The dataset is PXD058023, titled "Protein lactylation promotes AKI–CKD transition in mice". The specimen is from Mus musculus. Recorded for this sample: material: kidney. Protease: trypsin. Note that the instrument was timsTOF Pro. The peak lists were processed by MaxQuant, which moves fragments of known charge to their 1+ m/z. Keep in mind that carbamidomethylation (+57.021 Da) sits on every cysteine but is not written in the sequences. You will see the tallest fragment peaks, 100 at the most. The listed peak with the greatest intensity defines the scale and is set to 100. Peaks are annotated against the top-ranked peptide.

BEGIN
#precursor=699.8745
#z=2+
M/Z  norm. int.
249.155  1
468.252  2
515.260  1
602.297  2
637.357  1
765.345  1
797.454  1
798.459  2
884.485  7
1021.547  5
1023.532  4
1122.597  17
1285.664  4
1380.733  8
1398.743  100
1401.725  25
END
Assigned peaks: 1398.743: precursor, 1122.597: y10, 884.485: y8, 1021.547: y9, 1285.664: y11, 602.297: b5, 797.454: y7, 515.260: b4, 765.345: b6, 249.155: a2
Suggested sequence: LYTHSYLGFGLK
Confidence: near certain
Other candidates: nothing close
Mods: none
Formula: C68H99N15O17
Calculated mass: 1397.7343 Da
Matched intensity: 77%
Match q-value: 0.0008
Species: Mus musculus
Measured neutral mass: 1397.734 Da